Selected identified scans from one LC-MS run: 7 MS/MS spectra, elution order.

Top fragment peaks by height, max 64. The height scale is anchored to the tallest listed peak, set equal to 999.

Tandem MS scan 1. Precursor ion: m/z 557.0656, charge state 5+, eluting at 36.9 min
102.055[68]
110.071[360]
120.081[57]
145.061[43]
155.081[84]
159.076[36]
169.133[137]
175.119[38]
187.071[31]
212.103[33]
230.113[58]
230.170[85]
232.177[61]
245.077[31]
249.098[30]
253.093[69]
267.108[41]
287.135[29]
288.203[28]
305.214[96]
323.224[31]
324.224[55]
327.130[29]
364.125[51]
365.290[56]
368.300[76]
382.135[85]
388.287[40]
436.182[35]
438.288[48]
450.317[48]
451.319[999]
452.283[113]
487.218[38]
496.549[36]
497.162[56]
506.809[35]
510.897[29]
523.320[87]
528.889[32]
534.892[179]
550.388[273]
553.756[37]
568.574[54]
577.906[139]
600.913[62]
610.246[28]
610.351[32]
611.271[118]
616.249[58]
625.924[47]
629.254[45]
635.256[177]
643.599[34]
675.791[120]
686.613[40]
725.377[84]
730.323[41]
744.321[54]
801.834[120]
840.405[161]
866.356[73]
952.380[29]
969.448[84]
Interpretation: (+304.21)-FASDDEHDEHDEN(+0.98)GATGPVK(+304.21) at M+2
Confidence: 90%
Modified residues: a TMTpro tag on the N-terminus, deamidation on N13 and a TMTpro tag on K20; Measured neutral mass: 2780.292 Da (M+2 peak); Stretches of unproven order: A15-G17
Peaks accounted for:
m/z 451.319: y1
m/z 550.388: y2
m/z 324.224: y3^2+
m/z 452.283: b1
m/z 523.320: b2
m/z 610.351: b3
m/z 725.377: b4
m/z 840.405: b5
m/z 969.448: b6
m/z 553.756: b7^2+
m/z 611.271: b8^2+
m/z 675.791: b9^2+
m/z 744.321: b10^2+
m/z 496.549: b10^3+
m/z 801.834: b11^2+
m/z 534.892: b11^3+
m/z 866.356: b12^2+
m/z 577.906: b12^3+
m/z 616.249: b13^3+
m/z 952.380: b14^2+
m/z 635.256: b14^3+
m/z 155.081: int(GP)
m/z 159.076: int(AS)
m/z 212.103: int(GAT-H2O)
m/z 230.113: int(GAT)
m/z 245.077: int(DE)
m/z 249.098: int(EH-H2O)
m/z 253.093: int(HD)
m/z 267.108: int(EH)
m/z 287.135: int(GATG)
m/z 364.125: int(DEH-H2O)
m/z 382.135: int(DEH)
m/z 497.162: int(DDEH)
m/z 102.055: Imm-E
m/z 110.071: Imm-H
m/z 120.081: Imm-F
m/z 305.214: tag ion

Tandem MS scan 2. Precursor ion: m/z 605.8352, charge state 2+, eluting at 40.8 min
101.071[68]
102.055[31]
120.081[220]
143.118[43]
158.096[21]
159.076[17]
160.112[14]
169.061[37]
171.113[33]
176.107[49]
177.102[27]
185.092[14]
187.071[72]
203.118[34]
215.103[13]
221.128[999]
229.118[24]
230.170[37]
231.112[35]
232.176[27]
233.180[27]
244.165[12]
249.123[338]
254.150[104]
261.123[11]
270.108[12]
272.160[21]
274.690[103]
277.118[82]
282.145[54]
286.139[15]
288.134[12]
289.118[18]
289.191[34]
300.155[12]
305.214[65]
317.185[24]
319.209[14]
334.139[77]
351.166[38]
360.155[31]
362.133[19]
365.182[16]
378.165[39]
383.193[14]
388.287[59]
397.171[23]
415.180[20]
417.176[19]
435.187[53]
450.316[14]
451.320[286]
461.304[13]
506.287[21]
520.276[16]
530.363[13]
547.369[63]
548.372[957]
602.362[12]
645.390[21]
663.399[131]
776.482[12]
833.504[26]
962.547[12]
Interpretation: TFEGIDPK(+304.21)
Confidence: 99%
Modified residues: a TMTpro tag on K8; Measured neutral mass: 1209.656 Da; Stretches of unproven order: T1-F2
Peaks accounted for:
m/z 451.320: y1
m/z 548.372: y2
m/z 663.399: y3
m/z 776.482: y4
m/z 833.504: y5
m/z 962.547: y6
m/z 249.123: b2
m/z 378.165: b3
m/z 435.187: b4
m/z 530.363: y2-H2O
m/z 645.390: y3-H2O
m/z 231.112: b2-H2O
m/z 360.155: b3-H2O
m/z 417.176: b4-H2O
m/z 221.128: a2
m/z 143.118: int(GI-CO)
m/z 159.076: int(EG-CO)
m/z 169.061: int(EG-H2O)
m/z 171.113: int(GI)
m/z 187.071: int(EG)
m/z 229.118: int(ID)
m/z 277.118: int(FE)
m/z 282.145: int(EGI-H2O)
m/z 286.139: int(GID)
m/z 300.155: int(EGI)
m/z 334.139: int(FEG)
m/z 383.193: int(GIDP)
m/z 415.180: int(EGID)
m/z 102.055: Imm-E
m/z 120.081: Imm-F
m/z 305.214: tag ion

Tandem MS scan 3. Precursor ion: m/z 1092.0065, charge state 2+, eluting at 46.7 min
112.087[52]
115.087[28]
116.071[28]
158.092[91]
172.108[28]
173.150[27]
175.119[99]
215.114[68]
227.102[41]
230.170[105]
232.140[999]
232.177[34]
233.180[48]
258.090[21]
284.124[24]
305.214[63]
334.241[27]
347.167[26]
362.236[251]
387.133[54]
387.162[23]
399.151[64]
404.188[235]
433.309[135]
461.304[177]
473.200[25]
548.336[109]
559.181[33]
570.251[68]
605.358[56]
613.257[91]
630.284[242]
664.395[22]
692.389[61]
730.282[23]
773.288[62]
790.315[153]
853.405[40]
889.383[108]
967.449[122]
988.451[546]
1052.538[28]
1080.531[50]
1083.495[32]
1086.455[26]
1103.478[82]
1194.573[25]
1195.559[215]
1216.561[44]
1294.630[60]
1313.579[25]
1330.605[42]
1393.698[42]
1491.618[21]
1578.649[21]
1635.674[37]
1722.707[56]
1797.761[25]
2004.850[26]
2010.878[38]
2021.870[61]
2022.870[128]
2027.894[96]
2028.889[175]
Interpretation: (+304.21)-GVSGSC(+57.02)N(+0.98)IDVVC(+57.02)PEGDGR
Confidence: 95%
Modified residues: a TMTpro tag on the N-terminus, carbamidomethylation on C6, deamidation on N7 and carbamidomethylation on C12; Measured neutral mass: 2181.998 Da; Stretches of unproven order: C6-N7, P13-E14
Peaks accounted for:
m/z 175.119: y1
m/z 232.140: y2
m/z 347.167: y3
m/z 404.188: y4
m/z 630.284: y6
m/z 790.315: y7
m/z 889.383: y8
m/z 988.451: y9
m/z 1103.478: y10
m/z 1216.561: y11
m/z 1491.618: y13
m/z 1578.649: y14
m/z 1635.674: y15
m/z 1722.707: y16
m/z 362.236: b1
m/z 461.304: b2
m/z 548.336: b3
m/z 605.358: b4
m/z 692.389: b5
m/z 967.449: b7
m/z 1080.531: b8
m/z 1195.559: b9
m/z 1294.630: b10
m/z 1393.698: b11
m/z 158.092: y1-NH3
m/z 215.114: y2-NH3
m/z 387.162: y4-NH3
m/z 613.257: y6-NH3
m/z 773.288: y7-NH3
m/z 1086.455: y10-NH3
m/z 1313.579: y12-H2O
m/z 334.241: a1
m/z 433.309: a2
m/z 664.395: a5
m/z 1052.538: a8
m/z 1083.495: precursor-NH3^2+
m/z 227.102: int(PE)
m/z 258.090: int(C(+57.02)P)
m/z 284.124: int(PEG)
m/z 387.133: int(C(+57.02)PE)
m/z 399.151: int(PEGD)
m/z 112.087: Imm-R-NH3
m/z 305.214: tag ion

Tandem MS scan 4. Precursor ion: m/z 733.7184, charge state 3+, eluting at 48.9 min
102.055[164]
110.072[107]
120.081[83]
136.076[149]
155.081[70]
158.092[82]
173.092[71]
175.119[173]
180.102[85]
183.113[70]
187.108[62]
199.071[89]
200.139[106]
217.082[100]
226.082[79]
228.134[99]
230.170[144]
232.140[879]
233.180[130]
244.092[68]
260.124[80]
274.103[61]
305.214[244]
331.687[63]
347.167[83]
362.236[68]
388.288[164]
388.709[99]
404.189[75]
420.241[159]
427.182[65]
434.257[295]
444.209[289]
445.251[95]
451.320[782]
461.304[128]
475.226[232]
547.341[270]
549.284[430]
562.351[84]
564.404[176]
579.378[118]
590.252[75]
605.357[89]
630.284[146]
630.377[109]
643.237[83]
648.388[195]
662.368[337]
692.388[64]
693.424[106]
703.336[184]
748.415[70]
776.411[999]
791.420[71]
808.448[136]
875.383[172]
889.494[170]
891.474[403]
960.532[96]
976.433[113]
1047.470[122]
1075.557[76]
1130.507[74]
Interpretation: (+304.21)-DELNLADSEVDNQK(+304.21) at M+1
Confidence: 99%
Modified residues: a TMTpro tag on the N-terminus and a TMTpro tag on K14; Measured neutral mass: 2198.133 Da (M+1 peak); Stretches of unproven order: S8-V10
Peaks accounted for:
m/z 451.320: y1
m/z 579.378: y2
m/z 693.424: y3
m/z 808.448: y4
m/z 420.241: b1
m/z 549.284: b2
m/z 662.368: b3
m/z 776.411: b4
m/z 889.494: b5
m/z 960.532: b6
m/z 1075.557: b7
m/z 562.351: y2-NH3
m/z 791.420: y4-NH3
m/z 748.415: a4
m/z 274.103: int(ADS)
m/z 102.055: Imm-E
m/z 305.214: tag ion

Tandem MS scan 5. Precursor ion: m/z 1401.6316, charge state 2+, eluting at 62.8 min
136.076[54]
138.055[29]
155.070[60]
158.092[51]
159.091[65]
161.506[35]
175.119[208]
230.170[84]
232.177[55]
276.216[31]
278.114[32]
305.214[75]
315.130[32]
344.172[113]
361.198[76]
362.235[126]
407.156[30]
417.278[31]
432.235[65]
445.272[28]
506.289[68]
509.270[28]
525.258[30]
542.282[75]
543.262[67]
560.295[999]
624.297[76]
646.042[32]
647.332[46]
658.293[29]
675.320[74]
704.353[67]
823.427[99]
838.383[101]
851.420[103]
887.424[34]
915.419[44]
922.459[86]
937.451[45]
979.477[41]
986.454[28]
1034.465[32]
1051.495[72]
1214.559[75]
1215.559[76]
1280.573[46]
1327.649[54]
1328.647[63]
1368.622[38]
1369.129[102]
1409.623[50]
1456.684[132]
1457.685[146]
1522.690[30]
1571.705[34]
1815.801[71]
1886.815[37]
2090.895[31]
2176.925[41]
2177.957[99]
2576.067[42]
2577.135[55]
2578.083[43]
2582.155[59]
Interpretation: (+304.21)-GM(+15.99)DSGFAGGEDEIYNVYDQAWR at M+2
Confidence: 99%
Modified residues: a TMTpro tag on the N-terminus and oxidation on M2; Measured neutral mass: 2801.249 Da (M+2 peak); Stretches of unproven order: S4-F6, G8-E10
Peaks accounted for:
m/z 175.119: y1
m/z 361.198: y2
m/z 432.235: y3
m/z 560.295: y4
m/z 675.320: y5
m/z 838.383: y6
m/z 937.451: y7
m/z 1051.495: y8
m/z 1214.559: y9
m/z 1327.649: y10
m/z 1456.684: y11
m/z 1571.705: y12
m/z 362.235: b1
m/z 509.270: b2
m/z 624.297: b3
m/z 915.419: b6
m/z 986.454: b7
m/z 158.092: y1-NH3
m/z 344.172: y2-NH3
m/z 542.282: y4-H2O
m/z 543.262: y4-NH3
m/z 658.293: y5-NH3
m/z 1034.465: y8-NH3
m/z 445.272: b2-CH4SO
m/z 647.332: b4-CH4SO
m/z 704.353: b5-CH4SO
m/z 851.420: b6-CH4SO
m/z 922.459: b7-CH4SO
m/z 979.477: b8-CH4SO
m/z 1280.573: b11-CH4SO
m/z 1522.690: b13-CH4SO
m/z 887.424: a6
m/z 1368.622: precursor-CH4SO^2+
m/z 278.114: int(YN)
m/z 315.130: int(DQA)
m/z 407.156: int(YDQ)
m/z 136.076: Imm-Y
m/z 159.091: Imm-W
m/z 305.214: tag ion
m/z 1215.559: y9 13C
m/z 1328.647: y10 13C
m/z 1369.129: precursor-CH4SO^2+ 13C
m/z 1457.685: y11 13C

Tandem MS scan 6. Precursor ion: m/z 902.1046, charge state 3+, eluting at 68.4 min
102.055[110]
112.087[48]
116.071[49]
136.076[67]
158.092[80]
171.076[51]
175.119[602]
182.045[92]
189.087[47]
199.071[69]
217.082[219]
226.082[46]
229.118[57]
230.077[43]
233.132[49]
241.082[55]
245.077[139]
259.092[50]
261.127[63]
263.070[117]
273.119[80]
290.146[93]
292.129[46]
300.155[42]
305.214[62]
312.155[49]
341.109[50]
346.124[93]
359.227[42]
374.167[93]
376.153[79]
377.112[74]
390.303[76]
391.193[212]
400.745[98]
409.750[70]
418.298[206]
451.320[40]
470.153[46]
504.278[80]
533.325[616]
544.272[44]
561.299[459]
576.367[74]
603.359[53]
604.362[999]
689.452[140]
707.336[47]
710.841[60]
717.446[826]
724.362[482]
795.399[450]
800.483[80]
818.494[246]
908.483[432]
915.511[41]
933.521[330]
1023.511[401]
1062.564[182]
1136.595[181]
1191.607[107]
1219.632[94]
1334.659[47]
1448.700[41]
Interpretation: (+304.21)-LDAITDEENDM(+15.99)LDLAYGLTDR at M+1
Confidence: 99%
Modified residues: a TMTpro tag on the N-terminus and oxidation on M11; Measured neutral mass: 2703.292 Da (M+1 peak); Stretches of unproven order: N9-M11
Peaks accounted for:
m/z 175.119: y1
m/z 290.146: y2
m/z 391.193: y3
m/z 504.278: y4
m/z 561.299: y5
m/z 724.362: y6
m/z 795.399: y7
m/z 908.483: y8
m/z 1023.511: y9
m/z 1136.595: y10
m/z 418.298: b1
m/z 533.325: b2
m/z 604.362: b3
m/z 717.446: b4
m/z 818.494: b5
m/z 933.521: b6
m/z 1062.564: b7
m/z 1191.607: b8
m/z 158.092: y1-NH3
m/z 273.119: y2-NH3
m/z 374.167: y3-NH3
m/z 544.272: y5-NH3
m/z 707.336: y6-NH3
m/z 1219.632: y11-CH4SO
m/z 1334.659: y12-CH4SO
m/z 1448.700: y13-CH4SO
m/z 800.483: b5-H2O
m/z 915.511: b6-H2O
m/z 390.303: a1
m/z 576.367: a3
m/z 689.452: a4
m/z 189.087: int(TD-CO)
m/z 199.071: int(TD-H2O)
m/z 217.082: int(TD)
m/z 229.118: int(LD)
m/z 230.077: int(ND)
m/z 233.132: int(M(+15.99)L-CO)
m/z 241.082: int(EE-H2O)
m/z 245.077: int(DE)
m/z 259.092: int(EE)
m/z 261.127: int(M(+15.99)L)
m/z 263.070: int(DM(+15.99))
m/z 292.129: int(AYG)
m/z 300.155: int(DAI)
m/z 346.124: int(TDE)
m/z 376.153: int(DM(+15.99)L)
m/z 377.112: int(NDM(+15.99))
m/z 102.055: Imm-E
m/z 112.087: Imm-R-NH3
m/z 136.076: Imm-Y
m/z 305.214: tag ion

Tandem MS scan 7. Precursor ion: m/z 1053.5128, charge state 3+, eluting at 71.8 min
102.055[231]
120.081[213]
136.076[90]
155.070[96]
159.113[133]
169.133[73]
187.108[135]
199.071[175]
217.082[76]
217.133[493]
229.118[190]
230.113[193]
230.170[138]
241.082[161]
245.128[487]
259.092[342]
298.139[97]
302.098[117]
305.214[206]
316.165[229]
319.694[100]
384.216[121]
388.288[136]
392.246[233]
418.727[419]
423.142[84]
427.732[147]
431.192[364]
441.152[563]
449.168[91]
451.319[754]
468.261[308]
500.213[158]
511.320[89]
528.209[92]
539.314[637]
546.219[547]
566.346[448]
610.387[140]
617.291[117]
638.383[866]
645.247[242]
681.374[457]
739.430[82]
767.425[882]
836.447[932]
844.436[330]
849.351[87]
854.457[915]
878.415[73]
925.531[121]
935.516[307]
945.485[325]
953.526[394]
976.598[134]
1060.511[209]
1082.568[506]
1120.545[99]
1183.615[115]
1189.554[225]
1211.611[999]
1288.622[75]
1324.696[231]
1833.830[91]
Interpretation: (+304.21)-SFVESVEEIPFADDVEDTYDDK(+304.21) at M+1
Confidence: 99%
Modified residues: a TMTpro tag on the N-terminus and a TMTpro tag on K22; Measured neutral mass: 3157.517 Da (M+1 peak); Stretches of unproven order: P10-D14
Peaks accounted for:
m/z 451.319: y1
m/z 566.346: y2
m/z 681.374: y3
m/z 844.436: y4
m/z 945.485: y5
m/z 1060.511: y6
m/z 1189.554: y7
m/z 1288.622: y8
m/z 1833.830: y13
m/z 392.246: b1
m/z 539.314: b2
m/z 638.383: b3
m/z 767.425: b4
m/z 854.457: b5
m/z 953.526: b6
m/z 1082.568: b7
m/z 1211.611: b8
m/z 1324.696: b9
m/z 836.447: b5-H2O
m/z 935.516: b6-H2O
m/z 511.320: a2
m/z 610.387: a3
m/z 739.430: a4
m/z 925.531: a6
m/z 1183.615: a8
m/z 159.113: int(SV-CO)
m/z 187.108: int(SV)
m/z 199.071: int(ES-H2O)
m/z 217.082: int(ES)
m/z 217.133: int(PF-CO)
m/z 229.118: int(VE)
m/z 241.082: int(EE-H2O)
m/z 245.128: int(PF)
m/z 259.092: int(EE)
m/z 302.098: int(ADD)
m/z 316.165: int(PFA)
m/z 431.192: int(PFAD)
m/z 449.168: int(FADD)
m/z 546.219: int(PFADD)
m/z 102.055: Imm-E
m/z 120.081: Imm-F
m/z 136.076: Imm-Y
m/z 305.214: tag ion

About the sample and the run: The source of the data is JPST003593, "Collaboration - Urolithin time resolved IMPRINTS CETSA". organism=Homo sapiens. Recorded for this sample: strain: HEK293; material: cells; fraction: 2. Enzyme: trypsin. Acquisition: HCD on Q Exactive.